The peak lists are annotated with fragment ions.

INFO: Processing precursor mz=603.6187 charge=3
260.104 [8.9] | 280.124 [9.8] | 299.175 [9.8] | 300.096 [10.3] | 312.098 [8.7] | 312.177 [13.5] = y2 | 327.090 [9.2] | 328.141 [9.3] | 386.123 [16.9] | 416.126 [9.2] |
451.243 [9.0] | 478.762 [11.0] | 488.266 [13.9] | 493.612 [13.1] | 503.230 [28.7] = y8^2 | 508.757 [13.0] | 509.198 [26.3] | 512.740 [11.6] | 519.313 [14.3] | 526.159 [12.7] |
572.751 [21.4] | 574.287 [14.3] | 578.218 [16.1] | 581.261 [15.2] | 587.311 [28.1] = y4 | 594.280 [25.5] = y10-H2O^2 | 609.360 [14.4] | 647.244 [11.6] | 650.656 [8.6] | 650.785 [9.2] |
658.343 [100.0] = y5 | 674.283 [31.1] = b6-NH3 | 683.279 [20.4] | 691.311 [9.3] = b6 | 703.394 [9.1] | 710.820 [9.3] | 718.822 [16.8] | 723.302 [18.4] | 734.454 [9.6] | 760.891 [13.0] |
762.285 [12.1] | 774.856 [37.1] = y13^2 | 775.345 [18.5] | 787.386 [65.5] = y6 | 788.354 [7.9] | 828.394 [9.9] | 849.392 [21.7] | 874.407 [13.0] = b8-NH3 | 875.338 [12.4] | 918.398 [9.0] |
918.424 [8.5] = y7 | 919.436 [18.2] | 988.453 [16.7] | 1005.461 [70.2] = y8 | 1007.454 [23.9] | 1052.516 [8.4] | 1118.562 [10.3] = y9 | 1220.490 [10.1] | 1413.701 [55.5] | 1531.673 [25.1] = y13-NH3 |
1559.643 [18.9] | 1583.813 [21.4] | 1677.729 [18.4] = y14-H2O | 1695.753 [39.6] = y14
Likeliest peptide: IFNDNSLSMEAFQHR - 99%
PTMs: none
Calculated mass: 1807.8312 Da
Matched intensity: 43%
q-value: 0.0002
Organism: Homo sapiens
Precursor neutral mass: 1807.834 Da

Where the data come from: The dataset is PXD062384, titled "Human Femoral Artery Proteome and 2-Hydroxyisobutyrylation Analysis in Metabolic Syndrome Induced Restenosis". Organism of origin: Homo sapiens. Digestion: trypsin. MS used: timsTOF Pro. The peak lists were processed by MaxQuant, which moves fragments of known charge to their 1+ m/z.